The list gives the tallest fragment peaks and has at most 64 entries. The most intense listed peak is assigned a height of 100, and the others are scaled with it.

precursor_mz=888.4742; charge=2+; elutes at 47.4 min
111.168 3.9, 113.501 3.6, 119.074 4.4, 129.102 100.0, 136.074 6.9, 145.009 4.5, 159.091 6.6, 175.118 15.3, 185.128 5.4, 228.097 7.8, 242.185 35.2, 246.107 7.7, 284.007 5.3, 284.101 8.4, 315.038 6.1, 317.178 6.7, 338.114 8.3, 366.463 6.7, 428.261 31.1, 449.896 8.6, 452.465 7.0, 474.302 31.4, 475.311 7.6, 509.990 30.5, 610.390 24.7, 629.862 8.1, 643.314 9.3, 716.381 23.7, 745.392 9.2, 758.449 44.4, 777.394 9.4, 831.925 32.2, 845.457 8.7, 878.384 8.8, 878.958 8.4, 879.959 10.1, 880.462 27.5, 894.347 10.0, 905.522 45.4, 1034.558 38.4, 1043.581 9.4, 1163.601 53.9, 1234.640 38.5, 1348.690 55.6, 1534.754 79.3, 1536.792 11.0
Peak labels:
175.118 → y1 +R
474.302 → y4 +SVL
758.449 → y7 +GNI
905.522 → y8 +F
1034.558 → y9 +E
1163.601 → y10 +E
1234.640 → y11 +A
1348.690 → y12 +N
1534.754 → y13 +W
831.925 → y14(2+) +K
242.185 → b2 +LK
428.261 → b3 +W
643.314 → b11-NH3(2+)
879.959 → p-NH3(2+)
159.091 → imm W
Match: LKWNAEEFGNISVLR - 0.99
Modifications: none | Calculated mass: 1774.9366 Da | Mass error: -1.6 ppm | Bonds covered: 10 of 14 | Protein: Acetylcholine receptor subunit delta (CHRND, Q07001) | Position in protein: 88-102 | Measured neutral mass: 1774.934 Da

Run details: The origin of the sample is Homo sapiens. Cleaved with trypsin. Which fragmentation method? HCD.